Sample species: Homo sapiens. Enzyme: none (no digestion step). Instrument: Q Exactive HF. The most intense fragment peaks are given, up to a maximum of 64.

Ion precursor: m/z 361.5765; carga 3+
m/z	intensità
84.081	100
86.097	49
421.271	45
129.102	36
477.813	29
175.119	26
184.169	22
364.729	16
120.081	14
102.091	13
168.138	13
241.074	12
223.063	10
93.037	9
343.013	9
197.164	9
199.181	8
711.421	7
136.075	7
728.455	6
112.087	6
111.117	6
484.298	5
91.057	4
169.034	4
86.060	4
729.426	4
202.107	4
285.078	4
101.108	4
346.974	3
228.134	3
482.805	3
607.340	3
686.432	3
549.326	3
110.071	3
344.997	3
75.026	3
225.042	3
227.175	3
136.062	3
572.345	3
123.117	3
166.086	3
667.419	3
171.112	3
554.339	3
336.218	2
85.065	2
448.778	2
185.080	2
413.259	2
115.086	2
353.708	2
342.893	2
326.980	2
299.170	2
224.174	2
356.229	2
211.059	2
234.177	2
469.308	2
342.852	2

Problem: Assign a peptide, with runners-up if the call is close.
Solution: KLLGGLAVRR
How sure: confident, 99%

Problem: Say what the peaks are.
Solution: y1+ 175.119, y6++ 336.218, y7+ 728.455, y7++ 364.729, y8++ 421.271, y9++ 477.813, b5+ 469.308, y3-NH3+ 413.259, y4-NH3+ 484.298, y7-NH3+ 711.421, b2-H2O+ 224.174, a1+ 101.108, internal LGG 228.134, internal GGLA 299.170, imm K-NH3 84.081, imm L/I 86.097, imm R-NH3 112.087

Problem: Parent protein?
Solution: Small ribosomal subunit protein uS3 (RPS3, P23396), residues 108 to 117.

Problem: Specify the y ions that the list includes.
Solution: y1, y6, y7, y8 and y9.

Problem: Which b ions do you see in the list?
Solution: b5.

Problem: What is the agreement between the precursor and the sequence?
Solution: The deviation from the calculated m/z of 361.5767 is -0.7 ppm.